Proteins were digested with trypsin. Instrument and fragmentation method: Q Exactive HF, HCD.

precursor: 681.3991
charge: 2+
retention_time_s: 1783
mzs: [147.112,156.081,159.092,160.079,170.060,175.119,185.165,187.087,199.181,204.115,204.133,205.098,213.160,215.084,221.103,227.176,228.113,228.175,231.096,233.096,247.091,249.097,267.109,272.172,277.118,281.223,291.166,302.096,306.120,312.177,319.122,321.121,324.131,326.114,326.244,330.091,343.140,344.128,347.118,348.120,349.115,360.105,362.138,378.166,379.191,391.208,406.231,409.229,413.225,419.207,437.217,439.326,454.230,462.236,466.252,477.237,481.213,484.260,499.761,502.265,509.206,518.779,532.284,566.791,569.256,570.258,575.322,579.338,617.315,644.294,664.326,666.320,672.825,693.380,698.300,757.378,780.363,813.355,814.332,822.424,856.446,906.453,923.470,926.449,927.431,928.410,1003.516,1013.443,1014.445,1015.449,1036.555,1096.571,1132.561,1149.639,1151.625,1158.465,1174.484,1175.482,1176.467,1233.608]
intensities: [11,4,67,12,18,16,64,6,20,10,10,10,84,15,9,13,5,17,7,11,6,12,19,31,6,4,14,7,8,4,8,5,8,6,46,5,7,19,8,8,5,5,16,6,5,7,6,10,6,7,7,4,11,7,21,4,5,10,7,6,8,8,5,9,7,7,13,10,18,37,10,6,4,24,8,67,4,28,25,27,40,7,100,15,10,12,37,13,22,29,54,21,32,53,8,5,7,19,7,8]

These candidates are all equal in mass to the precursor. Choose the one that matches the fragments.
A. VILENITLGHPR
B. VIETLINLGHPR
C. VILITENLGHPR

Answer: C
Matched b and y ions by option: 11 for A, 9 for B and 16 for C.

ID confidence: near certain, 99%
Labelled peaks: 175.12 is y1 +R, 272.17 is y2 +P, 409.23 is y3 +H, 466.25 is y4 +G, 579.34 is y5 +L, 693.38 is y6 +N, 822.42 is y7 +E, 923.47 is y8 +T, 462.24 is y8++, 1036.56 is y9 +I, 518.78 is y9++, 1149.64 is y10 +L, 575.32 is y10++, 213.16 is b2 +VI, 326.24 is b3 +L, 439.33 is b4 +I, 185.17 is a2
Further peaks fit a co-eluting peptide: EHGLIFMETSAK (2+, m/z 681.84): 147.11 is y1, 267.11 is b2, 324.13 is b3, 406.23 is y4, 437.22 is b4, 1096.57 is y10